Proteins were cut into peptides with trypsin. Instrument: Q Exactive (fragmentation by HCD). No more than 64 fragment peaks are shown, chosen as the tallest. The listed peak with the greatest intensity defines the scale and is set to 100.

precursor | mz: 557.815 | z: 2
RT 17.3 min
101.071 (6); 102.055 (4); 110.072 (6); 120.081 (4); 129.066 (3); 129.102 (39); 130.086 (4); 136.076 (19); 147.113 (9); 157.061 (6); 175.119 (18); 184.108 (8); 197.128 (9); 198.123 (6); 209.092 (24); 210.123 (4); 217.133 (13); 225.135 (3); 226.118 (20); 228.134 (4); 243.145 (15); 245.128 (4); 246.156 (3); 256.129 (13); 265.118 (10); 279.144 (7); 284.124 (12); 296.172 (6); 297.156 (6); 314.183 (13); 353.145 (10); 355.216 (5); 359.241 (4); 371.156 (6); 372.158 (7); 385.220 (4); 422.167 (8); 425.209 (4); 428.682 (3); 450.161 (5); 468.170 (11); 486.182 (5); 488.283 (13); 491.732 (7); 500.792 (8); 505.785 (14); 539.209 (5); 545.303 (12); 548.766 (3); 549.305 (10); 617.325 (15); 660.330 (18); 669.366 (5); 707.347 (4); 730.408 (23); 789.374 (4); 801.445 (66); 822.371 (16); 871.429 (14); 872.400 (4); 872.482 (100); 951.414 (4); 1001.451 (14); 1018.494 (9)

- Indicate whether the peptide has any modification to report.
  None to report.

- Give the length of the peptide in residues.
  Residues: 10.

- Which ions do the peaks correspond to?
  175.119 y1, 488.283 y4, 617.325 y5, 730.408 y6, 801.445 y7, 872.482 y8, 500.792 y9 2+, 243.145 b2, 314.183 b3, 385.220 b4, 225.135 b2-H2O, 226.118 b2-NH3, 296.172 b3-H2O, 297.156 b3-NH3, 549.305 prec-NH3 2+, 102.055 imm. E

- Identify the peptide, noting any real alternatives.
  NKAALEAIER (high)

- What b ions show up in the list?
  b2, b3 and b4.